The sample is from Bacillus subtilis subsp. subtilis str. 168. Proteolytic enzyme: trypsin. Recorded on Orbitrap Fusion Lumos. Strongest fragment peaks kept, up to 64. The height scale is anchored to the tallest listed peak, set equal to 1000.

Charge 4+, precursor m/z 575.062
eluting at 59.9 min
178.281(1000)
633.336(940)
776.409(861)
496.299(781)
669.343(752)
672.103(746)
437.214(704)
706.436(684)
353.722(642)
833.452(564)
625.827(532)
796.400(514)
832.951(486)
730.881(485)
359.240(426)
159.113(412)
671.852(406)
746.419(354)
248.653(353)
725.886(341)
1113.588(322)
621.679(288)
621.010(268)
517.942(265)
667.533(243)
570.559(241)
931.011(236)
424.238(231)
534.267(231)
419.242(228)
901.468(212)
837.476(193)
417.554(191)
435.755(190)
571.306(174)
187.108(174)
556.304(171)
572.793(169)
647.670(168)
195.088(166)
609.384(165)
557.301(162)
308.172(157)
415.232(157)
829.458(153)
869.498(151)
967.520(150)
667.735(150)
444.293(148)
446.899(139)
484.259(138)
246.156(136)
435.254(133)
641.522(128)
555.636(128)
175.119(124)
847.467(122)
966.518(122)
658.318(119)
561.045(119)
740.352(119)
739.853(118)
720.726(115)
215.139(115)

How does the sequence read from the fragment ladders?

From precursor m/z 575.062 and charge 4+, the neutral mass comes to 2296.219 Da.

Start at 19.018 (water plus a proton) and follow the y series from the C-terminus:
y1 175.119: +156.101 = R
y2 246.156: +71.037 = A
y3 359.240: +113.084 = L/I
y4 496.299: +137.059 = H
y5 609.384: +113.085 = L/I
y6 706.436: +97.052 = P
y7 837.476: +131.040 = M
y8 966.518: +129.042 = E
y9 1113.588: +147.070 = F
Mass difference, last y ion to MH+: 1183.64 = an unassigned stretch

The b ladder begins at 1.007 (a proton) and is read from the N-terminus:
b2 195.088: +194.081 = a gap that could be G + H
b3 308.172: +113.084 = L/I
b4 437.214: +129.042 = E
b5 534.267: +97.053 = P
b6 633.336: +99.069 = V
b7 746.419: +113.083 = L/I
b8 847.467: +101.048 = T

Joining the ladders at b 847.467 and y 1113.588: 337.18 = an unassigned stretch

Partial sequence: <gap 194.081>LEPVLT<gap 337.18>FEMPLHLAR. Leu and Ile weigh the same, so both are written L.

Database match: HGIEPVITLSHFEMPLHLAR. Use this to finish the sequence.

HG accounts for the 194.081 gap (calc. 194.080).
LSH accounts for the 337.18 gap (calc. 337.175).
Whole peptide: calculated 2296.215 Da, measured 2296.219.

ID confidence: very strong
Marked peaks: 175.12 = y1, 195.09 = b2, 215.14 = int(IT), 246.16 = y2, 248.65 = y4 2+, 308.17 = b3, 353.72 = y6 2+, 359.24 = y3, 415.23 = b8-H2O 2+, 417.55 = y10 3+, 419.24 = y7 2+, 424.24 = b8 2+, 437.21 = b4, 484.26 = y12 3+, 496.30 = y4, 517.94 = y13 3+, 534.27 = b5, 555.64 = y14 3+, 557.30 = y9 2+, 570.56 = precursor-H2O 4+, 609.38 = y5, 621.01 = y16 3+, 625.83 = y10 2+, 633.34 = b6, 669.34 = y11 2+, 706.44 = y6, 720.73 = y19 3+, 725.89 = y12 2+, 730.88 = b13 2+, 746.42 = b7, 776.41 = y13 2+, 796.40 = b14 2+, 829.46 = b8-H2O, 832.95 = y14 2+, 833.45 = y14 2+ isotope, 837.48 = y7, 847.47 = b8, 901.47 = b16 2+, 931.01 = y16 2+, 966.52 = y8, 1113.59 = y9